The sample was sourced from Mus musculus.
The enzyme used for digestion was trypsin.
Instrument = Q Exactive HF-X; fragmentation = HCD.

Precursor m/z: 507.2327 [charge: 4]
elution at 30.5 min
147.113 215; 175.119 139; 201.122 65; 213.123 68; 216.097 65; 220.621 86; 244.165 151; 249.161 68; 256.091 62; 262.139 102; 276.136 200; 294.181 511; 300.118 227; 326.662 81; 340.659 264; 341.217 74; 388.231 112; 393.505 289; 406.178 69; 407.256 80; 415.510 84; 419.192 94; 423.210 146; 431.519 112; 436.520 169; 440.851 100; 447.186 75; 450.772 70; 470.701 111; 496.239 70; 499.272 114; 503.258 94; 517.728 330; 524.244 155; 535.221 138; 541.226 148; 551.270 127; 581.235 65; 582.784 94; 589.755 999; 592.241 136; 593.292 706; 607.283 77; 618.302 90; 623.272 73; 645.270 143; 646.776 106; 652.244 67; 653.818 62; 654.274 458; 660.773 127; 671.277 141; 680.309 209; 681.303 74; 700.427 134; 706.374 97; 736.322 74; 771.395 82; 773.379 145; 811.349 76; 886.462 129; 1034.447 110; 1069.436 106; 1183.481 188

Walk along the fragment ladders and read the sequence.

From precursor m/z 507.2327 and charge 4+, the neutral mass comes to 2024.902 Da.

y series, read from the C-terminus, starting from water plus a proton (19.018):
y1 147.113: +128.095 = K
y2 294.181: +147.068 = F
y4 496.239: +202.058 = a gap that may be A + M, or C + V, or D + S (this step gives no order)
y5 593.292: +97.053 = P
y6 706.374: +113.082 = L/I
From: last y ion; to: whole peptide (MH+); difference: 1319.53 = an unread stretch

b ions read from the N-terminal end; the starting point is a proton (1.007):
b 423.210: +422.203 = an unread stretch
b 551.270: +128.060 = Q
b 680.309: +129.039 = E
b 811.349: +131.040 = M
b 1069.436: +258.087 = tentatively E + E
b 1183.481: +114.045 = N

b 1183.481 plus y 706.374 differs from the neutral mass plus two protons by 137.06 = H

These steps get as far as [422.203 Da]QEM[258.087 Da]NHLP[202.058 Da]FK, leaving the gaps open. I and L are not distinguished.

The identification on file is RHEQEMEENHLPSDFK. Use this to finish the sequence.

RHE weighs 422.203, for the gap of 422.203.
EE weighs 258.085, for the gap of 258.087.
SD weighs 202.059, for the gap of 202.058.
Total: 2024.901 Da calculated, 2024.902 Da from the precursor.

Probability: 99%
Annotated peaks: 147.113 = y1, 276.136 = b4²⁺, 294.181 = y2, 300.118 = PSD internal, 340.659 = b5²⁺, 406.178 = b6²⁺, 423.210 = b3, 440.851 = b10³⁺, 447.186 = PSDF internal, 470.701 = b7²⁺, 496.239 = y4, 535.221 = b8²⁺, 551.270 = b4, 592.241 = b9²⁺, 593.292 = y5, 660.773 = b10²⁺, 680.309 = b5, 706.374 = y6, 811.349 = b6, 1069.436 = b8, 1183.481 = b9